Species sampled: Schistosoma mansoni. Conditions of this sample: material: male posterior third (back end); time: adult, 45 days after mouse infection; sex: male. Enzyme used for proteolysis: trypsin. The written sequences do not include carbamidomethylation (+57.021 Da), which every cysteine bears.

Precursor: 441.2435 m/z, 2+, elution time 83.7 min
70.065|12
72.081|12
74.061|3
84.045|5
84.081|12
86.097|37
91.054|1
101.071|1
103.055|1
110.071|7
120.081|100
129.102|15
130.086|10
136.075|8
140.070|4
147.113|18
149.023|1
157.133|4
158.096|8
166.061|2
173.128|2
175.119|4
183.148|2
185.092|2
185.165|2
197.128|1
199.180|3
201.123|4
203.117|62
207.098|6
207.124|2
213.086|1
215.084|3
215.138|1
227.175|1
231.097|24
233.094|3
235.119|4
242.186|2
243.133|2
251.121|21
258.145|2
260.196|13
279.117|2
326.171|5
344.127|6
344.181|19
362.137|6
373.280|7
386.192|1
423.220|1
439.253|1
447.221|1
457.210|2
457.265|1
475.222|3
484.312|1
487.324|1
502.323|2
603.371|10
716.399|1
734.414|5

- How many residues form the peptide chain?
  Number of residues: 7.

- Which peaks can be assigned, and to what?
  y1 +K at 147.113 | y2 +L at 260.196 | y3 +L at 373.280 | y4 +E at 502.323 | y5 +T at 603.371 | y6 +M at 734.414 | b2 +FM at 279.117 | y1-H2O at 129.102 | y1-NH3 at 130.086 | y2-H2O at 242.186 | y4-H2O at 484.312 | y6-H2O at 716.399 | a2 at 251.121 | LL-CO internal at 199.180 | TE-H2O internal at 213.086 | MT-H2O internal at 215.084 | EL-CO internal at 215.138 | LL internal at 227.175 | TE internal at 231.097 | MT internal at 233.094 | EL internal at 243.133 | TEL-H2O internal at 326.171 | MTE-H2O internal at 344.127 | TEL internal at 344.181 | MTE internal at 362.137 | TELL internal at 457.265 | MTEL internal at 475.222 | imm T at 74.061 | imm E-H2O at 84.045 | imm K-NH3 at 84.081 | imm L/I at 86.097 | imm F at 120.081

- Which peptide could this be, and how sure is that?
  {"FMTELLK": 0.99}

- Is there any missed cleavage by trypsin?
  None were missed.

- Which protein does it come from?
  Erythrocyte membrane protein, putative (A0A5K4F7L8), residues 335 to 341.